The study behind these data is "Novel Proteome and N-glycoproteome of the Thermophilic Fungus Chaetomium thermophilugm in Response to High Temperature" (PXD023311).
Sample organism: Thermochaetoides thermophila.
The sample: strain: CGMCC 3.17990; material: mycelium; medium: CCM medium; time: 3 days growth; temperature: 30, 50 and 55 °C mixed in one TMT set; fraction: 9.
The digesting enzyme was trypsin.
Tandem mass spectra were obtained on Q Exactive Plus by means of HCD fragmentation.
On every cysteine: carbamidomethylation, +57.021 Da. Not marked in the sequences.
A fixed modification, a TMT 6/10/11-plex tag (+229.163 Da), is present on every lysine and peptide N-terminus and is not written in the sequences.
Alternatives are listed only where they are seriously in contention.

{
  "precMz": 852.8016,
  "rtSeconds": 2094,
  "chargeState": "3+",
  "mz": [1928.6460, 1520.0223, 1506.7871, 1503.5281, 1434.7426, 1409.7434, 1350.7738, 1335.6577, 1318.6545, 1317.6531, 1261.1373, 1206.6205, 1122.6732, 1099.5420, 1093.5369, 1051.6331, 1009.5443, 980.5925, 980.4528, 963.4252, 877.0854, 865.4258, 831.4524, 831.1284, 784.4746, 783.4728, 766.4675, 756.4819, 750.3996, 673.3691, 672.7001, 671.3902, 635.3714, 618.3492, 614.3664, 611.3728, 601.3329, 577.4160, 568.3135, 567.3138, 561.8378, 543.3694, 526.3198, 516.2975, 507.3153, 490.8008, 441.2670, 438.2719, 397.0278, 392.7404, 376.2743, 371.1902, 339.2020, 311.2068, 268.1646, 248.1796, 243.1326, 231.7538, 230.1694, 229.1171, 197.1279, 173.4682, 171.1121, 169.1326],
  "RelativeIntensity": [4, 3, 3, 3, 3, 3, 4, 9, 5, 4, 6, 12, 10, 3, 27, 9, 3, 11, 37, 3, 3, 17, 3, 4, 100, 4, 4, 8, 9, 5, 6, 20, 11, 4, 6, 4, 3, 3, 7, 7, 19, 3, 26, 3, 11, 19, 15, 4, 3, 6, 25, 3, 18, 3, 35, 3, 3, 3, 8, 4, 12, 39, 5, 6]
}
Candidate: VVADGIPVAAVELLDDDQMK
Est. probability: 99%
Molecular formula: C107[13C]8H192N24[15N]2O36S; Bonds covered: 15 of 19; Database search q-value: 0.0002; Protein match: D-lactate dehydrogenase (cytochrome) (CTHT_0073400, G0SHU4); Position in protein: 380-399; Residues the ladder does not order: V1-D4, P7-V8
Marked peaks: {"169.13": "internal PV-CO", "171.11": "internal VA", "197.13": "internal PV", "229.12": "internal VE", "230.17": "whole tag", "243.13": "internal EL", "268.16": "internal GIP", "339.20": "internal PVAA", "371.19": "internal AAVE", "376.27": "y1", "438.27": "internal PVAAV", "507.32": "y2", "567.31": "internal PVAAVE", "614.37": "b4", "618.35": "y3-NH3", "635.37": "y3", "671.39": "b5", "750.40": "y4", "756.48": "a6", "766.47": "b6-H2O", "784.47": "b6", "865.43": "y5", "963.43": "y6-NH3", "980.45": "y6", "980.59": "b8", "1051.63": "b9", "1093.54": "y7", "1122.67": "b10", "1206.62": "y8", "1317.65": "y9-H2O", "1318.65": "y9-H2O iso1", "1335.66": "y9", "1350.77": "b12", "1434.74": "y10"}